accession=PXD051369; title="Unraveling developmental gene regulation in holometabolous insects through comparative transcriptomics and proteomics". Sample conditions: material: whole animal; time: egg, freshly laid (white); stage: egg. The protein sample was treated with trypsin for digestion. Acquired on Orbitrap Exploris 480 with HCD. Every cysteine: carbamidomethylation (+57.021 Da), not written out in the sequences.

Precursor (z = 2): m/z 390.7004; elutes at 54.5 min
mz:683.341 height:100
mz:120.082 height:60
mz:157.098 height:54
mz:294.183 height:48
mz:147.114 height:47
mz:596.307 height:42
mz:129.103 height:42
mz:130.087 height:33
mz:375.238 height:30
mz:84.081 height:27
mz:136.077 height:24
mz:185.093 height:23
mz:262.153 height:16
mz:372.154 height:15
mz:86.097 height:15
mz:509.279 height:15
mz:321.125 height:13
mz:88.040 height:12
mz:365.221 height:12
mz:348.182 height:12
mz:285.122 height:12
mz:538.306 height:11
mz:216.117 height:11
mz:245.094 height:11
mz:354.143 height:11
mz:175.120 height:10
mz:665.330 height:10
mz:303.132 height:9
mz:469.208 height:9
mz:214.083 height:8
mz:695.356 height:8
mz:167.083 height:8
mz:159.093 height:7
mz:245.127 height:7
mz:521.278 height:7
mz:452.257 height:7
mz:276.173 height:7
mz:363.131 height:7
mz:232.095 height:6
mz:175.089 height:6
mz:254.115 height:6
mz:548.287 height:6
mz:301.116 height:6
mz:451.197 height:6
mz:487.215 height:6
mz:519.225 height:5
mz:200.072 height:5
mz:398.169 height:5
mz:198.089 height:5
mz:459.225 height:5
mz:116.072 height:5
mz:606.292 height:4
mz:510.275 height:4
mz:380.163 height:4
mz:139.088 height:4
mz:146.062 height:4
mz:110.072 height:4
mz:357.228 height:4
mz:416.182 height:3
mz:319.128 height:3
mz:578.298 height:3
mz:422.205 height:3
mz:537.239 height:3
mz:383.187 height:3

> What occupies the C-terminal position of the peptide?
Lysine [K].

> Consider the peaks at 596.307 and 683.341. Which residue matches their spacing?
The spacing comes out at 87.034. That corresponds to serine (S), residue mass 87.032.

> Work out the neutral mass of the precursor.
With 1.00728 as the proton mass, (m/z − 1.00728) × 2 = 779.386 Da.

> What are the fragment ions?
147.114: y1
294.183: y2
365.221: y3
452.257: y4
509.279: y5
596.307: y6
683.341: y7
185.093: b2
416.182: b5
487.215: b6
129.103: y1-H2O
130.087: y1-NH3
276.173: y2-H2O
578.298: y6-H2O
665.330: y7-H2O
167.083: b2-H2O
254.115: b3-H2O
398.169: b5-H2O
469.208: b6-H2O
157.098: a2
459.225: a6
214.083: internal SSG-H2O
232.095: internal SSG
303.132: internal SGSA
319.128: internal SSGS
84.081: K-NH3 immonium
120.082: F immonium

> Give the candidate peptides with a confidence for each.
PSSGSAFK, probability 99%

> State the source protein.
Vitellogenin (VG, Q27309), residues 56 to 63; the same sequence is also encoded elsewhere (other genes: 1).

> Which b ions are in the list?
b2, b5 and b6.